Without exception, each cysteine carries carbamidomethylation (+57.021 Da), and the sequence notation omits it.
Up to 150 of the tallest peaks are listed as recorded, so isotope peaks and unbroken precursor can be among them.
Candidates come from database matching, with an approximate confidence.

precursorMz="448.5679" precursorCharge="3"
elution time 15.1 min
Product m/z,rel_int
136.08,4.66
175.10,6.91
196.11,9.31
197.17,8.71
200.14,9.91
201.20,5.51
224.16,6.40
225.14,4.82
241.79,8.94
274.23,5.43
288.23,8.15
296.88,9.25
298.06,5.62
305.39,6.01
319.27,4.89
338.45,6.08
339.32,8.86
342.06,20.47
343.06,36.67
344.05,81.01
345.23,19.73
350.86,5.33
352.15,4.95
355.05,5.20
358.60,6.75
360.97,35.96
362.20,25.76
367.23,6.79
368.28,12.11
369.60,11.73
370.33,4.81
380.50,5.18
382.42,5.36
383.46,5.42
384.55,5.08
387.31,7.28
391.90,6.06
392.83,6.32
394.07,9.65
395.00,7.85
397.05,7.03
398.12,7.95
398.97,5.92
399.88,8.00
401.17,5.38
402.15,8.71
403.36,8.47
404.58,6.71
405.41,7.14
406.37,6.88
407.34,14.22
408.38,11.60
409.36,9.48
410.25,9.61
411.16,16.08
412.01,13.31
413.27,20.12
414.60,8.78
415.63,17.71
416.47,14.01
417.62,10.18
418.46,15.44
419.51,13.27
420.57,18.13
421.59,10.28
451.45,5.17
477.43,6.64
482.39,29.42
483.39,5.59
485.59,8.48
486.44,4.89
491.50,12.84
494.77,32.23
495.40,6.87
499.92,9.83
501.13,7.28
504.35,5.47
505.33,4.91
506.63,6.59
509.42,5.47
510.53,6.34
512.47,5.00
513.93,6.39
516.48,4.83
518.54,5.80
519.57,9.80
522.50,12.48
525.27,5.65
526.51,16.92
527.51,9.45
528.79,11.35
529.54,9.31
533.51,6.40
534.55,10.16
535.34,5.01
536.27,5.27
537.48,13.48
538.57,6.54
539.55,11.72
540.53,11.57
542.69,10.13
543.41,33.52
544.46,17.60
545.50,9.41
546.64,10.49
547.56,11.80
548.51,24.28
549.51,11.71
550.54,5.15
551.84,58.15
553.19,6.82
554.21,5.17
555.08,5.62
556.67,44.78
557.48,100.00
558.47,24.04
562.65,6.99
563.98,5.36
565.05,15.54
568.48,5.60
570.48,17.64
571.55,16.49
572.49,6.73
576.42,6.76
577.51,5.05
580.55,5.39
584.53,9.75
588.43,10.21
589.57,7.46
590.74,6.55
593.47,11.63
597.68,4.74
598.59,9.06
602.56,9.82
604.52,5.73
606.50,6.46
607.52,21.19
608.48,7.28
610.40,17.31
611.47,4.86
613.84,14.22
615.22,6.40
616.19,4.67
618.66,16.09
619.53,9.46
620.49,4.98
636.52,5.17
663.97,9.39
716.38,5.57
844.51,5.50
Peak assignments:
y1	175.10
y2	274.23
y4	482.39
y5	610.40
y8^2	494.77
y9^2	551.84
Y immonium	136.08
y4+i	483.39
y5+i	611.47
Call: QLNSYQQHAVR, probability 99%
Modified residues: none | Chemical formula: C57H90N20O18 | Mass error: +5.7 ppm | Intensity explained: 9% | Observed mass: 1342.682 Da

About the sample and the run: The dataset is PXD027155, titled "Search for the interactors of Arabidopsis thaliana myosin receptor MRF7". Sample origin: Arabidopsis thaliana. Experimental condition: strain: Col-0; material: whole seedlings; genotype: overexpression of GFP-ΔMRF7 (lacking DUF593); treatment: GFP-Trap pull-down; time: 2 weeks; medium: half-strength MS agar; extract: GFP-Trap co-immunoprecipitate, in-gel trypsin digest. The proteins were cleaved with trypsin. Run on LTQ Orbitrap Velos, fragmented with CID. Expect fragment mass errors of up to 0.5 m/z.